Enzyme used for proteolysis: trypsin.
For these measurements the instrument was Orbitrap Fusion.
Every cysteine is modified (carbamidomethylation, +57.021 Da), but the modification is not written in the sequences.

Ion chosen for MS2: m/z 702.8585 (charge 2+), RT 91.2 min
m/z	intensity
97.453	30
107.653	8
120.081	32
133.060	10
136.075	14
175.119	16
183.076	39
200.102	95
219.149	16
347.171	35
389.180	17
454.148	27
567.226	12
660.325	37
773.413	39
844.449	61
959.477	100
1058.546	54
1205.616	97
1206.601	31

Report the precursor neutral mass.
Multiplying (m/z − 1.00728) by 2 gives a neutral mass of 1403.702 Da.

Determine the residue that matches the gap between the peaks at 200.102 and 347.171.
The gap amounts to 147.069; the matching residue is phenylalanine (F) at residue mass 147.068.

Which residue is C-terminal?
Arginine, written R.

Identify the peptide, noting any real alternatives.
AQFVDALQEEVR (very strong)

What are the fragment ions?
mz,ion
175.119,y1
660.325,y5
773.413,y6
844.449,y7
959.477,y8
1058.546,y9
1205.616,y10
200.102,b2
347.171,b3
183.076,b2-17
120.081,imm. F

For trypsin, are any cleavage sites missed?
No site was missed.

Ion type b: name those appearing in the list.
b2 and b3.

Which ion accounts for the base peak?
m/z 959.477 is due to y8, that is, the last 8 residues (DALQEEVR), charge 1+.